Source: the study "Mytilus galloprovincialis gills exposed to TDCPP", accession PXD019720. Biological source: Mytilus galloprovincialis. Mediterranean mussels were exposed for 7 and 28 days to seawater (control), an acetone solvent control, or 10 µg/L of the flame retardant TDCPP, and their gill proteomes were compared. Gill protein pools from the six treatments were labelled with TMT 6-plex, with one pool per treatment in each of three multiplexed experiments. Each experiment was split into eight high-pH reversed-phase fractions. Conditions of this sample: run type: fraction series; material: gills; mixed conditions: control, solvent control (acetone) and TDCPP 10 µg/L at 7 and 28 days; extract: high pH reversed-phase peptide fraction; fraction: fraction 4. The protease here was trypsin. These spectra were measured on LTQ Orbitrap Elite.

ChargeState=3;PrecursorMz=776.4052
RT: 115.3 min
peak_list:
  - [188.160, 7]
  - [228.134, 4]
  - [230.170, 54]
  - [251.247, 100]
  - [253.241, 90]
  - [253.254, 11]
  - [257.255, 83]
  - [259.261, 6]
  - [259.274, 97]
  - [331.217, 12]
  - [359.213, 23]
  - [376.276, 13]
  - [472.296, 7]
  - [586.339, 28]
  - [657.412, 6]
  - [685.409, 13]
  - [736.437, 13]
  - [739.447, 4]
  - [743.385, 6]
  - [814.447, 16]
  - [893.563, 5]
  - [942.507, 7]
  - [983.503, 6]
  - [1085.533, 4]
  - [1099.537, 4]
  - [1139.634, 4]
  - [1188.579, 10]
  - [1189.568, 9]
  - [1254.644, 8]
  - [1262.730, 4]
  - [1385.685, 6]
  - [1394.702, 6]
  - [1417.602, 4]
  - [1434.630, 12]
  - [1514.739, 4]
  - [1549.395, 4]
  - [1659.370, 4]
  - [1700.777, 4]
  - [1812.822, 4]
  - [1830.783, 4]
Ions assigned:
376.276  y1
893.563  y3
1139.634  y5
1254.644  y6
1385.685  y7
359.213  b1
472.296  b2
586.339  b3
685.409  b4
814.447  b5
942.507  b6
1188.579  b8
1434.630  b10
1417.602  b10-NH3
331.217  a1
657.412  a4
230.170  intact tag
Peptide call: (+229.16)-EINVEQMDMDC(+57.02)K(+229.16)K(+229.16)
Confidence: confident, 99%
Elemental formula: C89[13C]12H170N21[15N]3O31S3
Calculated monoisotopic mass: 2326.1940 Da
Precursor error: -0.1 ppm
Cleavages seen: 10 of 12
Neutral mass: 2326.194 Da